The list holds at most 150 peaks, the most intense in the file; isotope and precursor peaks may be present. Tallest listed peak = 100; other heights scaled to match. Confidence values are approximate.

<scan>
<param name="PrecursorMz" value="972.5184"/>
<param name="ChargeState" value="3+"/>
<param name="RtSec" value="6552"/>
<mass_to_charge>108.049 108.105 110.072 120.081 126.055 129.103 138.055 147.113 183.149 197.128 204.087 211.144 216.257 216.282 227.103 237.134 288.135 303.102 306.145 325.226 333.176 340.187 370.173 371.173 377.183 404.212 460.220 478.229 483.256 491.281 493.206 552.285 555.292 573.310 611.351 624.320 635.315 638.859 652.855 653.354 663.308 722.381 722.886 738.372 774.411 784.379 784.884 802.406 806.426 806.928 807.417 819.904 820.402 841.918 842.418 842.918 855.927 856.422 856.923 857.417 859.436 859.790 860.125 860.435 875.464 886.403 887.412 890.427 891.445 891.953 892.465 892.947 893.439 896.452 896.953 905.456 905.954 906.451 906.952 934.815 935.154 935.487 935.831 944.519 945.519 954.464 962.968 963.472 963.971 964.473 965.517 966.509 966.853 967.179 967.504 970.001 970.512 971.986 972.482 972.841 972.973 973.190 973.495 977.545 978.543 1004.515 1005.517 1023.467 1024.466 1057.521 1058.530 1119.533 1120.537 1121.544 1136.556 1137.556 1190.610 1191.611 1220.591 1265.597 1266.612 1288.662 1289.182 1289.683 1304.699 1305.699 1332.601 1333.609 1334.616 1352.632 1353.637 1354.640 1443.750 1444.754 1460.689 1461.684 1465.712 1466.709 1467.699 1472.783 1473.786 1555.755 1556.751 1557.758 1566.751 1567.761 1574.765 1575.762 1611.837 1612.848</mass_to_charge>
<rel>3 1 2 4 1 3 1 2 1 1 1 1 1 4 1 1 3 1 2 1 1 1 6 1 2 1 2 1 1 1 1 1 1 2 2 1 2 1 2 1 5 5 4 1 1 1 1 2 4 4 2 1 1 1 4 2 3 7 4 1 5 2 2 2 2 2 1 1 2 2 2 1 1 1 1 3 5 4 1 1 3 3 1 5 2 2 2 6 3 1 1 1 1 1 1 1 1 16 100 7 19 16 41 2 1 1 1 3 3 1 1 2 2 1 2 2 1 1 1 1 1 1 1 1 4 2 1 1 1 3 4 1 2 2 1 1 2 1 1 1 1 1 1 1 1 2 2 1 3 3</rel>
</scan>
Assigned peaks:
* 147.113 = y1
* 491.281 = y5
* 875.464 = y9
* 1004.515 = y10
* 1119.533 = y11
* 624.320 = y12²⁺
* 1443.750 = y14
* 722.381 = y14²⁺
* 1611.837 = y16
* 806.426 = y16²⁺
* 970.001 = y19²⁺
* 1190.610 = y23²⁺
* 1288.662 = y25²⁺
* 211.144 = b2
* 340.187 = b3
* 977.545 = b9
* 1304.699 = b12
* 652.855 = b12²⁺
* 1472.783 = b14
* 129.103 = y1-H2O
* 183.149 = a2
* 653.354 = b12²⁺ M+1
* 722.886 = y14²⁺ M+1
* 806.928 = y16²⁺ M+1
* 978.543 = b9 M+1
* 1005.517 = y10 M+1
* 1120.537 = y11 M+1
* 1121.544 = y11 M+2
* 1305.699 = b12 M+1
* 1444.754 = y14 M+1
* 1473.786 = b14 M+1
* 1612.848 = y16 M+1
First choice: IPEPVKNQAPMVPAPVKDEGPMVSASVK
Confidence: 0.90
Could also be: none in contention
Mods: none; Error: +1.3 ppm; Matched intensity: 14%; Taxon: Homo sapiens; Measured neutral mass: 2914.533 Da; Order not shown by the fragments: I1-P2, P4-V5, K6-A9, P10-V12, P13-A14, P15-V16, G20-V23, S24-V27

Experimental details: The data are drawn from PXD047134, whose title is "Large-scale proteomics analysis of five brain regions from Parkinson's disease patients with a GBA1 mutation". The sample was obtained from Homo sapiens. Experimental condition: material: brain tissue; clinical group: idiopathic Parkinson's disease. Peptides were produced with trypsin as the protease. Spectra were recorded on Q Exactive HF using HCD fragmentation.